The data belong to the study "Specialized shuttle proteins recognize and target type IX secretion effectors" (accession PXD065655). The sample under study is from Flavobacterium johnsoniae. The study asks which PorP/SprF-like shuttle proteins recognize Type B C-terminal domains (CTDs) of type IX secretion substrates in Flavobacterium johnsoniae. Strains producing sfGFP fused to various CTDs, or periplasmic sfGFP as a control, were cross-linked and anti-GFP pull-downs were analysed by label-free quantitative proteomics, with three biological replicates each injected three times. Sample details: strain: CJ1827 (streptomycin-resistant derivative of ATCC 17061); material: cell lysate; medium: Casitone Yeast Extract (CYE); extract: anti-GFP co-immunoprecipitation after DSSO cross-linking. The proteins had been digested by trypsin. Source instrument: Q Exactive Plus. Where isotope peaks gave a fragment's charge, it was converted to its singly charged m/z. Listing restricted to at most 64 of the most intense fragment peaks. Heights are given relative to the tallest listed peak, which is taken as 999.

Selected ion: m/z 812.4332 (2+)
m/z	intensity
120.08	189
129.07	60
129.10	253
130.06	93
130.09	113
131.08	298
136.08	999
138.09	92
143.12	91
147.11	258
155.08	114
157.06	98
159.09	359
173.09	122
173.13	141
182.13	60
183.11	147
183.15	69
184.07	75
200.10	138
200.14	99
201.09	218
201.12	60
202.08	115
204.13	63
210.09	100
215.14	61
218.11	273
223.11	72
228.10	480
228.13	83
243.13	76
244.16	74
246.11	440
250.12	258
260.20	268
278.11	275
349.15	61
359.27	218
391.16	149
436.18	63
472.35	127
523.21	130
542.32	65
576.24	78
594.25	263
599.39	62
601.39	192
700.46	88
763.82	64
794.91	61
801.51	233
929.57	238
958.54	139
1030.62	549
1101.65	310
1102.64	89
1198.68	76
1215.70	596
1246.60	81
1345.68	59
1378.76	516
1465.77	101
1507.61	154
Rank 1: (cam)-TSYNATQTVEIVLK
Conf.: fairly high, 85%
Modified residues: carbamidomethylation on the N-terminus
Calculated monoisotopic mass: 1622.8516 Da
Mass error: +0.2 ppm
Cleavages seen: 13 of 13
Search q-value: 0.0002
Taxon: Flavobacterium johnsoniae
Precursor neutral mass: 1622.852 Da
Order not shown by the fragments: none
Explained peaks: y1+ at 147.11 | y2+ at 260.20 | y3+ at 359.27 | y4+ at 472.35 | y5+ at 601.39 | y6+ at 700.46 | y7+ at 801.51 | y8+ at 929.57 | y9+ at 1030.62 | y10+ at 1101.65 | y11+ at 1215.70 | y12+ at 1378.76 | y13+ at 1465.77 | b2+ at 246.11 | b4+ at 523.21 | b5+ at 594.25 | y1-H2O+ at 129.10 | y1-NH3+ at 130.09 | y10-H2O++ at 542.32 | y11-NH3+ at 1198.68 | b2-H2O+ at 228.10 | b3-H2O+ at 391.16 | b5-H2O+ at 576.24 | a1+ at 131.08 | a2+ at 218.11 | AT-H2O internal at 155.08 | AT internal at 173.09 | TV-CO internal at 173.13 | TV-H2O internal at 183.11 | TV internal at 201.12 | EI-CO internal at 215.14 | EI internal at 243.13 | YN-CO internal at 250.12 | YN internal at 278.11 | YNA internal at 349.15 | SYNA internal at 436.18 | immonium Y at 136.08